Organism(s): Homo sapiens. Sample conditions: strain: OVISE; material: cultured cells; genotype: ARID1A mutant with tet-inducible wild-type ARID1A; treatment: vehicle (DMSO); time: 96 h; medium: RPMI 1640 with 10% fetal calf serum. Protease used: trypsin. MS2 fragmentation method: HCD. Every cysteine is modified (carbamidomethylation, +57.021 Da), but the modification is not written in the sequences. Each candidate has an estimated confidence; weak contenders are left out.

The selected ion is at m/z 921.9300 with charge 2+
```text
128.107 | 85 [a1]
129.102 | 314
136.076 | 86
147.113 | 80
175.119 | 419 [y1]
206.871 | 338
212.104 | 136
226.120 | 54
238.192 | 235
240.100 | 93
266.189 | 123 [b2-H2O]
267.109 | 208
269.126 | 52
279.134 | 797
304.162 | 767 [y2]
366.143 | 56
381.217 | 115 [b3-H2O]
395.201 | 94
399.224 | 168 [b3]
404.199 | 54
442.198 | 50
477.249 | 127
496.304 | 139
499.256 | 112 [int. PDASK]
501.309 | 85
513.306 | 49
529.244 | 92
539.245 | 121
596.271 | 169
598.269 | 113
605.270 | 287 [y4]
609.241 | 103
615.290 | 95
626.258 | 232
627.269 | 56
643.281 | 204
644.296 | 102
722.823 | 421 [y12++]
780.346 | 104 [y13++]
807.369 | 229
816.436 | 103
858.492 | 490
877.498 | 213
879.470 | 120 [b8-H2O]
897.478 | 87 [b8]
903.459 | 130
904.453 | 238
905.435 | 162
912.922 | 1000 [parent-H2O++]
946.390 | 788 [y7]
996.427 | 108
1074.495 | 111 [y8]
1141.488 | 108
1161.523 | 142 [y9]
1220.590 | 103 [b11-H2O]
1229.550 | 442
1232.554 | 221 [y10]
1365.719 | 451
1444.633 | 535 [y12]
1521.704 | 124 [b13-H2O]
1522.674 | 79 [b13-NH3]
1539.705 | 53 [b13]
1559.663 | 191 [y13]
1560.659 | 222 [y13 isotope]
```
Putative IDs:
- [+42.0106]-IKDPDASKPEDWDER | 99%
Modifications: acetylation on the N-terminus; Theoretical neutral mass: 1841.8432 Da; Share of listed intensity explained: 48%; Backbone bonds with an ion: 9 of 14; Taxon: Homo sapiens; Measured neutral mass: 1841.845 Da; Residues the ladder does not order: I1-K2, P4-D5, P9-D11, W12-D13